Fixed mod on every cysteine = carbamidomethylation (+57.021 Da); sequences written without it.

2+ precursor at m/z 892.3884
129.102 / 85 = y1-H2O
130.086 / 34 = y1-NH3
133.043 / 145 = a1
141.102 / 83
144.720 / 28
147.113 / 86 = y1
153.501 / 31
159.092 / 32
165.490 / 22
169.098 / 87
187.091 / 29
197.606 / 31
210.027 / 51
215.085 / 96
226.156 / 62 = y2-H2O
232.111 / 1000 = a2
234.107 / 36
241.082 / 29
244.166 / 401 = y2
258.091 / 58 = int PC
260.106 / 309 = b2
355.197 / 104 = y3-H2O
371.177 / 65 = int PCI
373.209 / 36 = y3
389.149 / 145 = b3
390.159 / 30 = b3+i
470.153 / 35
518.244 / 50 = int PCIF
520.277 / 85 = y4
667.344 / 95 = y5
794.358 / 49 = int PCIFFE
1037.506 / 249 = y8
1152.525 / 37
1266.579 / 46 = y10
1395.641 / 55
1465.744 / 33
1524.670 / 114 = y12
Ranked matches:
- CVEENDPCIFFEPK 99%
Explained intensity: 82%

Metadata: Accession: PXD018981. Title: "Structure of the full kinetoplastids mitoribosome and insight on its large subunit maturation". Species in the dataset: Leishmania tarentolae and Trypanosoma cruzi cruzi. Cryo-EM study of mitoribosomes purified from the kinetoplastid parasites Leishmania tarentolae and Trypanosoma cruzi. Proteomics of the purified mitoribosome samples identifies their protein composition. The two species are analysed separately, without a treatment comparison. Data were collected on Q Exactive.